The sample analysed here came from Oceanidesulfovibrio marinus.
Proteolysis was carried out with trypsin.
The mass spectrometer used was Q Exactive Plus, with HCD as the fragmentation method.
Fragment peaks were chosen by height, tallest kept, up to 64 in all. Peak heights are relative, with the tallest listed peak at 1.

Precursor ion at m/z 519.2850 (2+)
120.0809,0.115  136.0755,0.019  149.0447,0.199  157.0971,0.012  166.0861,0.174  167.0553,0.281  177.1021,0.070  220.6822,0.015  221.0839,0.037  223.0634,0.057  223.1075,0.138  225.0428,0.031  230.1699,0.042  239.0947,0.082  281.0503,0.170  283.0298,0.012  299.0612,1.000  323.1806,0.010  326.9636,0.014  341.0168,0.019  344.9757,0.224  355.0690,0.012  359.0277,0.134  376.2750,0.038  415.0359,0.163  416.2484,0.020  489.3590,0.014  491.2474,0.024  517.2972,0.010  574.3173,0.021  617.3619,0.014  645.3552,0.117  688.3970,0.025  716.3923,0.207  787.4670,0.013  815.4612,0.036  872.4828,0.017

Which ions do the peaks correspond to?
[(120.08, "imm. F"), (166.09, "y1"), (223.11, "y2"), (230.17, "intact tag"), (416.25, "b1"), (517.30, "b2"), (574.32, "b3"), (617.36, "a4"), (645.36, "b4"), (688.40, "a5"), (716.39, "b5"), (787.47, "a6"), (815.46, "b6"), (872.48, "b7")]

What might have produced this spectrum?
1. [TMT6plex]-WTGAAVGF (99%)

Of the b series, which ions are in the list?
b1, b2, b3, b4, b5, b6 and b7.

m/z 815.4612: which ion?
The ion b6 accounts for m/z 815.4612: the first 6 residues (WTGAAV), charge 1+.